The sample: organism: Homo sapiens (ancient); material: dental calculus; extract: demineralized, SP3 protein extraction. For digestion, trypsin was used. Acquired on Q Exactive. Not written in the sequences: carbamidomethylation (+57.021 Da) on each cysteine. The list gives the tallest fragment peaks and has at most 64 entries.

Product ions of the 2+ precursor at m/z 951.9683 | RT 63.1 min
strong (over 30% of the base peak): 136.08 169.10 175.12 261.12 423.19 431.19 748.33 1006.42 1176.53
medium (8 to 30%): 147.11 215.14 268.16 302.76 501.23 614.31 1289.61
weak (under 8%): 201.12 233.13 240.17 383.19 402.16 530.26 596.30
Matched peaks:
y1 147.11
y6 748.33
y10 1006.42
y12 1176.53
y13 1289.61
b5 402.16
b6 501.23
b7 614.31
b7-H2O 596.30
Candidate sequences:
1) ASGADVLIGLGGGSPQDTCK (high, 90%)
Modified residues: only the fixed ones; Molecular formula: C78H131N23O30S; Precursor mass error: +3.5 ppm; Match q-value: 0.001; Stretches of unproven order: A1-D5, G9-L10, G11-S14, P15-C19